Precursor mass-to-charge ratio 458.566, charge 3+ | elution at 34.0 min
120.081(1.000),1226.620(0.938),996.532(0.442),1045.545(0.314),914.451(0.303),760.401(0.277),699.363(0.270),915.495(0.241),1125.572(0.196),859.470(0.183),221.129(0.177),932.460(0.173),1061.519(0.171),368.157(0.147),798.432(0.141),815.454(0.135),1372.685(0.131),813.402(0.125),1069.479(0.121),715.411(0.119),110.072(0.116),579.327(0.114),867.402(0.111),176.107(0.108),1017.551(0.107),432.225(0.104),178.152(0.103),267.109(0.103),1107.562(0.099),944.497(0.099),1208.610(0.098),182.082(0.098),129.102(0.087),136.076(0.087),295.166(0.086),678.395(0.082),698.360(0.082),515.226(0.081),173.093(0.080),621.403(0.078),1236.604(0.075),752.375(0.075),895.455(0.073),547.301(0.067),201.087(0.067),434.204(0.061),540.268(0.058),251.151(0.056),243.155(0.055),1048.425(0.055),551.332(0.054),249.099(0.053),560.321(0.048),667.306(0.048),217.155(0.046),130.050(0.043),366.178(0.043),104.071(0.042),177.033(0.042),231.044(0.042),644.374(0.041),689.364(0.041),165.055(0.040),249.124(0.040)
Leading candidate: FTEHVAEKHIY
Conf.: 99%
Modified residues: none
Monoisotopic mass: 1372.6776 Da
Matched intensity: 56%
Protein's organism: Homo sapiens
Order not shown by the fragments: none
Peak labels: 120.081 -> F immonium, 1226.620 -> y10, 996.532 -> y8, 760.401 -> y6, 1125.572 -> y9, 859.470 -> y7, 221.129 -> a2, 1061.519 -> b9-H2O, 368.157 -> internal-TEH, 110.072 -> H immonium, 432.225 -> y3, 267.109 -> internal-EH, 1107.562 -> y9-H2O, 1208.610 -> y10-H2O, 182.082 -> y1, 136.076 -> Y immonium, 295.166 -> y2, 515.226 -> b4, 173.093 -> internal-AE-CO, 201.087 -> internal-AE, 540.268 -> b9++, 251.151 -> internal-HI, 249.099 -> internal-EH-H2O, 560.321 -> y4, 366.178 -> internal-EHV, 689.364 -> y5, 249.124 -> b2

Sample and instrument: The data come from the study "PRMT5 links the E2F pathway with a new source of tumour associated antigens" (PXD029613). The specimen is from Homo sapiens. The sample: strain: HCT116; material: colon cancer cells. Data were acquired on peptides that had not been treated with a protease. The spectra were recorded on Orbitrap Fusion Lumos.